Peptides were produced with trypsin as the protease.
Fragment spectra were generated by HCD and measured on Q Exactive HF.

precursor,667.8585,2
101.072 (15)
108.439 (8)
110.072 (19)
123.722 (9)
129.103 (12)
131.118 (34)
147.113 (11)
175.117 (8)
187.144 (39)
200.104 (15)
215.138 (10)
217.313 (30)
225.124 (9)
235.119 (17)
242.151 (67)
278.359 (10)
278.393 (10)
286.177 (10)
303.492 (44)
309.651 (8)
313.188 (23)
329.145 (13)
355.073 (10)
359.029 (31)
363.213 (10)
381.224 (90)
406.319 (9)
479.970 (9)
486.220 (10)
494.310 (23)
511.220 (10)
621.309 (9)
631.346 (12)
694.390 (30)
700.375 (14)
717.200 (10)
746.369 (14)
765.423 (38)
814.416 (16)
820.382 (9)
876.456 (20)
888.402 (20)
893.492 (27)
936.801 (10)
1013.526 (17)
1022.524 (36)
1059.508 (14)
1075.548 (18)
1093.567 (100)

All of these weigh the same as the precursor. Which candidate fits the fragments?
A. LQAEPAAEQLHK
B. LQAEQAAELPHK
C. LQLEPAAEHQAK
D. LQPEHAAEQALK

B, which is LQAEQAAELPHK. b and y ions with a match: 6 for A, 10 for B, 3 for C and 3 for D.

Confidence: 99%
Ions assigned: 101.072 is imm. Q; 110.072 is imm. H; 129.103 is y1-H2O; 147.113 is y1; 200.104 is int QA; 225.124 is b2-NH3; 235.119 is int PH; 242.151 is b2; 313.188 is b3; 329.145 is int QAE; 363.213 is y3-H2O; 381.224 is y3; 494.310 is y4; 694.390 is y6; 765.423 is y7; 876.456 is y8-NH3; 893.492 is y8; 1022.524 is y9; 1075.548 is y10-H2O; 1093.567 is y10